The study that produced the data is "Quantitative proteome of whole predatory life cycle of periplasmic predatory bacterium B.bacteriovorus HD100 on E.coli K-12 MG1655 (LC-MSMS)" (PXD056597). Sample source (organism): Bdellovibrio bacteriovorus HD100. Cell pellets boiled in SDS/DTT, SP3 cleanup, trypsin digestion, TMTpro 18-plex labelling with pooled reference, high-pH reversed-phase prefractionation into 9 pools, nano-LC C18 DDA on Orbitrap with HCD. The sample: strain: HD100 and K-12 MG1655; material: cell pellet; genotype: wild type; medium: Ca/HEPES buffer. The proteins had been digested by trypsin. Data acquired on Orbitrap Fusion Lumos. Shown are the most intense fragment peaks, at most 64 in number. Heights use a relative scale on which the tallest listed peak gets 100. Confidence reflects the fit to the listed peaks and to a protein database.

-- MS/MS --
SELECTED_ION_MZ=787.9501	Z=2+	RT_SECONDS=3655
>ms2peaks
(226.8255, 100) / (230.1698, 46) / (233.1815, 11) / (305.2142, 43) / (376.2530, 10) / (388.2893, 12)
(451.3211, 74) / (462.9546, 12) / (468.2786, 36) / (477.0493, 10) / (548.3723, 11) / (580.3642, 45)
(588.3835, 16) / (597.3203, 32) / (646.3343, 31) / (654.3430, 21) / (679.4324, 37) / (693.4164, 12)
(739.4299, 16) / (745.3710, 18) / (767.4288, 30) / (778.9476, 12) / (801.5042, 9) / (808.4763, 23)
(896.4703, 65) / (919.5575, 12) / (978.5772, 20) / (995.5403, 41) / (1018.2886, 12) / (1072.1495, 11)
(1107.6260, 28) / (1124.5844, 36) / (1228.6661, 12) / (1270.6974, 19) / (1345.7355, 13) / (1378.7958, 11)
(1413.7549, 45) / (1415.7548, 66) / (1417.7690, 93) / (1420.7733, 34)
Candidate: [TMTpro]-YEGLEVEK[TMTpro]
Est. probability: 99%
Modifications: a TMTpro tag on the N-terminus and a TMTpro tag on K8; Formula: C59[13C]14H117N11[15N]4O22; Backbone bonds with an ion: 7 of 7; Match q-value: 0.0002; Species: Bdellovibrio bacteriovorus; Observed mass: 1573.886 Da; Order not shown by the fragments: none
Peak annotations: y1 = 451.3211 | b5 = 896.4703 | y2 = 580.3642 | intact tag = 305.2142 | b6 = 995.5403 | y3 = 679.4324 | b7 = 1124.5844 | b1 = 468.2786 | b2 = 597.3203 | b4 = 767.4288 | y7 = 1107.6260 | y4 = 808.4763 | b3 = 654.3430 | y6 = 978.5772 | a4 = 739.4299 | parent-H2O++ = 778.9476